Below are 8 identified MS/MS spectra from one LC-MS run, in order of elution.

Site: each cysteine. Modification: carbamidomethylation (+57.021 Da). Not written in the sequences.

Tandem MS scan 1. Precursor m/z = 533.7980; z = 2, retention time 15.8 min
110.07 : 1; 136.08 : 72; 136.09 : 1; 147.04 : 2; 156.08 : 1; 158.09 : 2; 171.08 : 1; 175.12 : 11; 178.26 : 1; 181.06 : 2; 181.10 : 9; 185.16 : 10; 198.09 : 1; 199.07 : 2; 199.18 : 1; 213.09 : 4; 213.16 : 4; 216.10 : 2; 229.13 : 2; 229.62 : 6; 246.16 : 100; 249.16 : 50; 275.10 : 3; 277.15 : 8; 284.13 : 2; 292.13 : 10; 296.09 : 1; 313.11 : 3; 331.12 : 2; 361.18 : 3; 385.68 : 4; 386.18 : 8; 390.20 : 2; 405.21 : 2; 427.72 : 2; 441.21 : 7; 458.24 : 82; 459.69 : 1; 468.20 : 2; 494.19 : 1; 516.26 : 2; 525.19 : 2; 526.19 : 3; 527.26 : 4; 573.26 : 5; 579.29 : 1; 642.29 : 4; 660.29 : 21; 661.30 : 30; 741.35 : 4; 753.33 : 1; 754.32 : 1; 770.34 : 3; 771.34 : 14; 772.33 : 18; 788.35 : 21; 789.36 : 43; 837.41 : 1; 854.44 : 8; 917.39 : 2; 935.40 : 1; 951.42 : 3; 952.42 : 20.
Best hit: VILVDHNEK (confidence 90%)
Mass error: -0.4 ppm; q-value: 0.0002; Stretches of unproven order: V1-I2, N7-K9
Explained peaks: 390.20 [y3 +NEK]; 527.26 [y4 +H]; 642.29 [y5 +D]; 741.35 [y6 +V]; 854.44 [y7 +L]; 427.72 [y7^2+]; 213.16 [b2 +VI]; 837.41 [y7-17]; 185.16 [a2]; 110.07 [immonium H]
Probably co-isolated: IYQSDPDAR, 2+, precursor 532.75. Ions: 175.12 [y1]; 246.16 [y2]; 277.15 [b2]; 361.18 [y3]; 405.21 [b3]; 458.24 [y4]; 573.26 [y5]; 660.29 [y6]; 788.35 [y7]; 951.42 [y8]

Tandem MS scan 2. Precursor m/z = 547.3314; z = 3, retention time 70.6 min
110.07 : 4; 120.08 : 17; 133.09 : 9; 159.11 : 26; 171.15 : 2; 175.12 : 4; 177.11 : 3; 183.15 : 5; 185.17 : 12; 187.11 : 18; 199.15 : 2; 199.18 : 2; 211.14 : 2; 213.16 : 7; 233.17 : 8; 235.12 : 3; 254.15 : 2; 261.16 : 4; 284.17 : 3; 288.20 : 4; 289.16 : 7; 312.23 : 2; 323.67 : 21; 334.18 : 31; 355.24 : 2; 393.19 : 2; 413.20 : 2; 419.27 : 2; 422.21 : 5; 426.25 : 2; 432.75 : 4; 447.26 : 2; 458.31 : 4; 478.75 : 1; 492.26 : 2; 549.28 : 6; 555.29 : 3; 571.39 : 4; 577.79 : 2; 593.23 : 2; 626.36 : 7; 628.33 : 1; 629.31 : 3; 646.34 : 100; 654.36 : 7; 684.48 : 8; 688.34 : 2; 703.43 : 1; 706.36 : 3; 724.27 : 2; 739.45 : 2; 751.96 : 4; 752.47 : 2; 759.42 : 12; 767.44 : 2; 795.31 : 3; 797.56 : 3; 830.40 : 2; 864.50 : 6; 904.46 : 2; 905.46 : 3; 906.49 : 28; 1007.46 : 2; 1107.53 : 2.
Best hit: HPAIGTEHILLGILR (confidence 90%)
Mass error: +9.4 ppm; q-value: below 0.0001; Stretches of unproven order: A3-T6, G12-I13
Explained peaks: 175.12 [y1 +R]; 288.20 [y2 +L]; 458.31 [y4 +GI]; 571.39 [y5 +L]; 684.48 [y6 +L]; 797.56 [y7 +I]; 703.43 [y13^2+]; 751.96 [y14^2+ +P]; 235.12 [b2 +HP]; 289.16 [b6^2+]; 706.36 [b7 +E]; 422.21 [b8^2+ +H]; 478.75 [b9^2+ +I]; 688.34 [b7-18]; 413.20 [b8-18^2+]; 110.07 [immonium H]
Probably co-isolated: SVFLPGVMSR, 2+, precursor 546.80. Ions: 187.11 [b2]; 334.18 [b3]; 393.19 [y3]; 447.26 [b4]; 492.26 [y4]; 549.28 [y5]; 646.34 [y6]; 759.42 [y7]; 906.49 [y8]

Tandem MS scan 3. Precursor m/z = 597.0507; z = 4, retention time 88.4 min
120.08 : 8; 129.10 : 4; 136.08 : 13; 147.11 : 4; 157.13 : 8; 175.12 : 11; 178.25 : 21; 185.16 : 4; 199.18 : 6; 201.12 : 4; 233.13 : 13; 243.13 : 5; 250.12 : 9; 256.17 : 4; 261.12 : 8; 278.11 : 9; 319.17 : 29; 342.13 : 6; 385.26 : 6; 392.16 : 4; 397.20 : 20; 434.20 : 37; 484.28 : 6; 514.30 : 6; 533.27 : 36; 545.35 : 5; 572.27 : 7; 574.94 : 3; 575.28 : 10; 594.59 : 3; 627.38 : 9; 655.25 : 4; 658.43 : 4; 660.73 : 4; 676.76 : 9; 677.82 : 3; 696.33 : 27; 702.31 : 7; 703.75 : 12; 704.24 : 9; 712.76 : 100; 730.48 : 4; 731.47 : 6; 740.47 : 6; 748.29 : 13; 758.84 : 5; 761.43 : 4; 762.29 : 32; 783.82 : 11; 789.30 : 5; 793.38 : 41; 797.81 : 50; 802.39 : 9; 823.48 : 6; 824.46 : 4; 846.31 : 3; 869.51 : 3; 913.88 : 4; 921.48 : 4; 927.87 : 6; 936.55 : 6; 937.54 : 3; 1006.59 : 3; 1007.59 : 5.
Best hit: SHHNVGGLPEDMELELIEPLR (confidence 90%)
Mass error: -2.4 ppm; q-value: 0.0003; Stretches of unproven order: S1-V5, G6-L8, P9-D11, M12-E13, P19-L20
Explained peaks: 175.12 [y1 +R]; 385.26 [y3 +PL]; 514.30 [y4 +E]; 627.38 [y5 +I]; 740.47 [y6 +L]; 869.51 [y7 +E]; 575.28 [b5]; 802.39 [b8 +GGL]; 572.27 [b11^2+ +PED]; 702.31 [b13^2+ +ME]; 758.84 [b14^2+ +L]

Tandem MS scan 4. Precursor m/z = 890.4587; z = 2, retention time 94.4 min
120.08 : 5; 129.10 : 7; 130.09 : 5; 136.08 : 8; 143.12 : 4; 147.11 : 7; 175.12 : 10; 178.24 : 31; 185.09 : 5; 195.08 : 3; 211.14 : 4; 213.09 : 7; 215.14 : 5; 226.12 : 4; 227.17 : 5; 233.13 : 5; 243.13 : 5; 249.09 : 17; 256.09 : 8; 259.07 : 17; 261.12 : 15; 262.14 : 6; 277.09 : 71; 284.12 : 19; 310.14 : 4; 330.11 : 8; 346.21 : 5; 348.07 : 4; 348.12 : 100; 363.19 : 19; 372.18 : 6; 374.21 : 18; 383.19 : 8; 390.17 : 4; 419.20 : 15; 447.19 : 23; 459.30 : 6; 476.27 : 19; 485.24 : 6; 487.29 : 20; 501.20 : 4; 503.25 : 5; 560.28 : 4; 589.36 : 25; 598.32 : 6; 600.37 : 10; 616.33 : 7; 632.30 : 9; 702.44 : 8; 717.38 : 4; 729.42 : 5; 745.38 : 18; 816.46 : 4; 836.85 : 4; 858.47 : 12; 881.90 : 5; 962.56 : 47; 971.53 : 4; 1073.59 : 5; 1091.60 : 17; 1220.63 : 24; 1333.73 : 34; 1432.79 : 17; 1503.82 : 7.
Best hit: M(+15.99)EAVLEEPYILITDK (confidence 99%)
Mass error: +0.9 ppm; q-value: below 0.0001; Stretches of unproven order: M1-E2, P8-Y9
Explained peaks: 147.11 [y1 +K]; 262.14 [y2 +D]; 363.19 [y3 +T]; 476.27 [y4 +I]; 589.36 [y5 +L]; 702.44 [y6 +I]; 962.56 [y8 +PY]; 1091.60 [y9 +E]; 1220.63 [y10 +E]; 1333.73 [y11 +L]; 1432.79 [y12 +V]; 1503.82 [y13 +A]; 277.09 [b2 +M(+15.99)E]; 348.12 [b3 +A]; 447.19 [b4 +V]; 560.28 [b5 +L]; 129.10 [y1-18]; 130.09 [y1-17]; 1073.59 [y9-18]; 213.09 [b2-64]; 259.07 [b2-18]; 284.12 [b3-64]; 330.11 [b3-18]; 383.19 [b4-64]; 249.09 [a2]; 419.20 [a4]; 858.47 [prec-64^2+]; 215.14 [int IT]; 227.17 [int IL]; 233.13 [int PY-28]; 243.13 [int LE]; 261.12 [int PY]; 372.18 [int LEE]; 374.21 [int PYI]; 390.17 [int EPY]; 487.29 [int PYIL]; 503.25 [int EPYI]; 600.37 [int PYILI]; 136.08 [immonium Y]

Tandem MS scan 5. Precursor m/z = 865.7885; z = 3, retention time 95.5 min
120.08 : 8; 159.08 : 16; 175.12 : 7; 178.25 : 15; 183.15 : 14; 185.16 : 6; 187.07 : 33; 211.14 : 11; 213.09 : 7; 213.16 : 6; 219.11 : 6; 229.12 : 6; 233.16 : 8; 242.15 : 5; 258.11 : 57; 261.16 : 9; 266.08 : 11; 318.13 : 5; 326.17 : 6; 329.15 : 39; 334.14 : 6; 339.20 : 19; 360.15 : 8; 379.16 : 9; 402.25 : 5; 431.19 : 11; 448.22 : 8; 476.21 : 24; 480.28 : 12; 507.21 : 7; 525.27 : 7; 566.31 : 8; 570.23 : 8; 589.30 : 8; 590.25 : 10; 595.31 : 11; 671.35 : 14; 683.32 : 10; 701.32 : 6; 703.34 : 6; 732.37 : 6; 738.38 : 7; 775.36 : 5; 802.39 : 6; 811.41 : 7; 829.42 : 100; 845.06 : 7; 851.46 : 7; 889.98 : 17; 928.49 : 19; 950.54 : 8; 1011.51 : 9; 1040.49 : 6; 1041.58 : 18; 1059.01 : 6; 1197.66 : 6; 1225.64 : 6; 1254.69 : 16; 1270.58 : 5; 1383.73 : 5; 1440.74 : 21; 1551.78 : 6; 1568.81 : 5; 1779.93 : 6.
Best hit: DAAAFIVEPIQGEGGVIVPHDGYLK (confidence 99%)
Mass error: +2.2 ppm; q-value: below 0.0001; Stretches of unproven order: D1-A2, V7-E8, P9-I10, G15-V16, G22-K25
Explained peaks: 480.28 [y4]; 595.31 [y5 +D]; 732.37 [y6 +H]; 829.42 [y7 +P]; 928.49 [y8 +V]; 1041.58 [y9 +I]; 1197.66 [y11 +GV]; 1254.69 [y12 +G]; 1383.73 [y13 +E]; 1440.74 [y14 +G]; 1568.81 [y15 +Q]; 889.98 [y17^2+ +PI]; 187.07 [b2 +DA]; 258.11 [b3 +A]; 329.15 [b4 +A]; 476.21 [b5 +F]; 589.30 [b6 +I]; 811.41 [y7-18]; 1551.78 [y15-17]; 159.08 [a2]; 448.22 [a5]; 183.15 [int PI-28]; 185.16 [int IV-28]; 211.14 [int PI]; 213.16 [int IV]; 219.11 [int AF]; 229.12 [int VE]; 233.16 [int FI-28]; 242.15 [int IQ]; 261.16 [int FI]; 326.17 [int VEP]; 339.20 [int PIQ]; 525.27 [int PIQGE]; 570.23 [int PHDGY]; 683.32 [int PHDGYL]; 120.08 [immonium F]

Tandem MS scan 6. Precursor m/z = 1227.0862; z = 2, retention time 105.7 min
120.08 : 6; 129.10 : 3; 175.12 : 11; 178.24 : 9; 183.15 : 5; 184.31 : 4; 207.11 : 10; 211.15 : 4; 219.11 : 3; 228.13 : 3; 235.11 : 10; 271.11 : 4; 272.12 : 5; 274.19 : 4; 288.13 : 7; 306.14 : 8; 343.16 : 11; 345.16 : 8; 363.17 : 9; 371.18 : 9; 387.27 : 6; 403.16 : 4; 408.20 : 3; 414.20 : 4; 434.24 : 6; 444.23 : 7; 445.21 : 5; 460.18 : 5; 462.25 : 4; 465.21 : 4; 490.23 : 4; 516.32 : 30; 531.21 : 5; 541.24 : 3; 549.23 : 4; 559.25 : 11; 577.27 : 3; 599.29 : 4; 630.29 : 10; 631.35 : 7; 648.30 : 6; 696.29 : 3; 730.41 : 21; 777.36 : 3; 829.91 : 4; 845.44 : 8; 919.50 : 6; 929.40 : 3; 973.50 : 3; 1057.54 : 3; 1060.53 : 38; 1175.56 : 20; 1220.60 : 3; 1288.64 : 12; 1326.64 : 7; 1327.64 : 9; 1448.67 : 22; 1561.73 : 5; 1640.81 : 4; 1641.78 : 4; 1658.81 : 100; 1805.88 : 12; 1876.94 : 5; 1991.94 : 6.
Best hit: SFAGVDAFPICIDSQDVDEIVR (confidence 99%)
Mass error: -0.1 ppm; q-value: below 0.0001; Stretches of unproven order: S1-F2, P9-I10, V17-D18
Explained peaks: 175.12 [y1 +R]; 274.19 [y2 +V]; 387.27 [y3 +I]; 516.32 [y4 +E]; 730.41 [y6 +VD]; 845.44 [y7 +D]; 973.50 [y8 +Q]; 1060.53 [y9 +S]; 1175.56 [y10 +D]; 1288.64 [y11 +I]; 1448.67 [y12 +C]; 1658.81 [y14 +PI]; 829.91 [y14^2+]; 1805.88 [y15 +F]; 1991.94 [y17 +DA]; 235.11 [b2 +SF]; 306.14 [b3 +A]; 363.17 [b4 +G]; 577.27 [b6 +VD]; 648.30 [b7 +A]; 1640.81 [y14-18]; 1641.78 [y14-17]; 288.13 [b3-18]; 345.16 [b4-18]; 444.23 [b5-18]; 559.25 [b6-18]; 630.29 [b7-18]; 777.36 [b8-18]; 207.11 [a2]; 183.15 [int PI-28]; 211.15 [int PI]; 219.11 [int FA]; 228.13 [int AGV]; 272.12 [int GVD]; 343.16 [int QDV]; 371.18 [int PIC]; 599.29 [int PICID]; 120.08 [immonium F]

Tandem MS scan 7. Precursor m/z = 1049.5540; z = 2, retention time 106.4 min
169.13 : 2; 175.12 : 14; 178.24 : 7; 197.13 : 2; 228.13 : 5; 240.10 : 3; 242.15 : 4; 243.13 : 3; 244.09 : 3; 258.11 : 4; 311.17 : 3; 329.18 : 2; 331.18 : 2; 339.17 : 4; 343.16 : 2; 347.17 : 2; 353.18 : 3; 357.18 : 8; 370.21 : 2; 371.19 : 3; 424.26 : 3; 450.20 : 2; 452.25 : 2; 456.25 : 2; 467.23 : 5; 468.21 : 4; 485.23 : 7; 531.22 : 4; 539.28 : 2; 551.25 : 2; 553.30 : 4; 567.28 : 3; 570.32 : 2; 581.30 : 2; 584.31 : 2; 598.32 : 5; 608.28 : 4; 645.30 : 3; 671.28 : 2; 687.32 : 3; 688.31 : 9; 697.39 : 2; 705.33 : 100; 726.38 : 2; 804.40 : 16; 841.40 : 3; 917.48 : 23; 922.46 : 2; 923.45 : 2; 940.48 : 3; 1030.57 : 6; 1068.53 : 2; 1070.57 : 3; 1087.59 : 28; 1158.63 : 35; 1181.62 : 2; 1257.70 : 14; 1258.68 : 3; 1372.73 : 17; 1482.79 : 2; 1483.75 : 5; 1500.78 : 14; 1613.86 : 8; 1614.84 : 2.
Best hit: GGLEQLQDVAGILVPGGFGDR (confidence 99%)
Mass error: +3.8 ppm; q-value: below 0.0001; Stretches of unproven order: G1-L3, G17-F18, G19-D20
Explained peaks: 175.12 [y1 +R]; 347.17 [y3 +GD]; 551.25 [y5 +GF]; 608.28 [y6 +G]; 705.33 [y7 +P]; 804.40 [y8 +V]; 917.48 [y9 +L]; 1030.57 [y10 +I]; 1087.59 [y11 +G]; 1158.63 [y12 +A]; 1257.70 [y13 +V]; 1372.73 [y14 +D]; 1500.78 [y15 +Q]; 1613.86 [y16 +L]; 228.13 [b3 +GGL]; 357.18 [b4 +E]; 485.23 [b5 +Q]; 598.32 [b6 +L]; 726.38 [b7 +Q]; 841.40 [b8 +D]; 940.48 [b9 +V]; 1068.53 [b11 +AG]; 1181.62 [b12 +I]; 687.32 [y7-18]; 688.31 [y7-17]; 1070.57 [y11-17]; 1483.75 [y15-17]; 339.17 [b4-18]; 467.23 [b5-18]; 468.21 [b5-17]; 581.30 [b6-17]; 922.46 [b9-18]; 923.45 [b9-17]; 329.18 [a4]; 169.13 [int VP-28]; 197.13 [int VP]; 240.10 [int EQ-18]; 242.15 [int QL]; 243.13 [int LE]; 244.09 [int QD]; 258.11 [int EQ]; 311.17 [int VPGG]; 343.16 [int QDV]; 353.18 [int LEQ-18]; 370.21 [int QLQ]; 371.19 [int LEQ]; 456.25 [int LQDV]; 531.22 [int PGGFGD]

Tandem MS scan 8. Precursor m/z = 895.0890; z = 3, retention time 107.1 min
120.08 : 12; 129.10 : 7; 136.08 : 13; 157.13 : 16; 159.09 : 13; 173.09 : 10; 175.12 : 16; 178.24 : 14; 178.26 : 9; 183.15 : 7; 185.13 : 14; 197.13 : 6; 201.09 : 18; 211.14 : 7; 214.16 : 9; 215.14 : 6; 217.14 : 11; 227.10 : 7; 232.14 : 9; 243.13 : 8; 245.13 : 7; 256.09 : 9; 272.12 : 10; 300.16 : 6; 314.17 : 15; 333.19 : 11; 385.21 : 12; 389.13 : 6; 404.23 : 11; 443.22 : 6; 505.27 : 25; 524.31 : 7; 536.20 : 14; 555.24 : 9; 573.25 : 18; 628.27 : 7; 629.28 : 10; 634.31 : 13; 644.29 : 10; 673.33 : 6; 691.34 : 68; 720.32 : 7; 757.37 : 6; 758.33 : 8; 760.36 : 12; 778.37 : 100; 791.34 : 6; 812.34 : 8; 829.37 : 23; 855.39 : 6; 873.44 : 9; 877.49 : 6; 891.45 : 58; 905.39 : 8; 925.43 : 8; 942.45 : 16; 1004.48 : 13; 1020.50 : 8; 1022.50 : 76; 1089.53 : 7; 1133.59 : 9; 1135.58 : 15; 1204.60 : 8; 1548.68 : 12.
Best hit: AEASDVANAIFDGTDAIMLSGETATGR (confidence 99%)
Mass error: +0.3 ppm; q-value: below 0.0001; Stretches of unproven order: A1-E2, S4-V6, D12-A16
Explained peaks: 175.12 [y1 +R]; 232.14 [y2 +G]; 333.19 [y3 +T]; 404.23 [y4 +A]; 505.27 [y5 +T]; 634.31 [y6 +E]; 691.34 [y7 +G]; 778.37 [y8 +S]; 891.45 [y9 +L]; 1022.50 [y10 +M]; 1135.58 [y11 +I]; 1020.50 [y20^2+]; 201.09 [b2 +AE]; 272.12 [b3 +A]; 573.25 [b6 +SDV]; 644.29 [b7 +A]; 758.33 [b8 +N]; 829.37 [b9 +A]; 942.45 [b10 +I]; 1089.53 [b11 +F]; 1548.68 [b16]; 673.33 [y7-18]; 760.36 [y8-18]; 873.44 [y9-18]; 1004.48 [y10-18]; 555.24 [b6-18]; 812.34 [b9-17]; 925.43 [b10-17]; 173.09 [a2]; 157.13 [int AI-28]; 185.13 [int AI]; 217.14 [int IM-28]; 245.13 [int IM]; 300.16 [int DAI]; 389.13 [int DGTD]; 120.08 [immonium F]

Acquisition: Species of origin: Moorella thermoacetica ATCC 39073. Experimental condition: strain: ATCC 39073. Cleaved with trypsin. MS/MS on Orbitrap Fusion Lumos, fragmentation by HCD.